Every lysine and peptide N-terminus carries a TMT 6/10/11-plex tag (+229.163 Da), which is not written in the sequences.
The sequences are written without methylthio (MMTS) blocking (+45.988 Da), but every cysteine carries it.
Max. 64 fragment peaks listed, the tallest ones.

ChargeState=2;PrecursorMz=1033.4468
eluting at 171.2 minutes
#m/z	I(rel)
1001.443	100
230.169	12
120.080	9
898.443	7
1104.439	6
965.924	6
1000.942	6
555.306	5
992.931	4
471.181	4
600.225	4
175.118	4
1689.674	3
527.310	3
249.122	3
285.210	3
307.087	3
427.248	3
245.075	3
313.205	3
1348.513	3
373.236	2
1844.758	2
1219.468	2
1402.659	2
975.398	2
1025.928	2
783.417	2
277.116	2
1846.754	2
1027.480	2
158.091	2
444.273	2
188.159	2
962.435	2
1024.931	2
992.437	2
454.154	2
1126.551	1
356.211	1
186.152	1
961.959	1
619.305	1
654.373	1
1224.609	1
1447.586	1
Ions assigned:
mz,ion
175.118,y1
471.181,y3
600.225,y4
975.398,y7
1104.439,y8
1219.468,y9
1348.513,y10
1447.586,y11
1689.674,y13
619.305,b3
962.435,b6
158.091,y1-NH3
307.087,y2-NH3
454.154,y3-NH3
427.248,b2-CH4SO
555.306,b3-CH4SO
654.373,b4-CH4SO
783.417,b5-CH4SO
898.443,b6-CH4SO
1027.480,b7-CH4SO
1126.551,b8-CH4SO
1402.659,b10-CH4SO
1001.443,p-CH4SO++
1024.931,p-NH3++
120.080,Imm-F
230.169,cleaved tag
Potential peptides:
#1 M(ox)NQVEDEVFEEFCR (confident)
Modified residues: oxidation on M1
Chemical formula: C84[13C]4H133N20[15N]O30S3
Calculated mass: 2064.8794 Da
Error: -0.2 ppm
Share of listed intensity explained: 78%
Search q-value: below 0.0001
Observed mass: 2064.879 Da
Residues whose order the peaks leave open: N2-Q3, V8-E10, F12-C13

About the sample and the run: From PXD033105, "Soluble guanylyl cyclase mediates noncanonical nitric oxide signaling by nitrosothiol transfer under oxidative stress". Organisms in this study: Mus musculus and Rattus norvegicus. Digest: trypsin. Mass spectrometer: Q Exactive HF.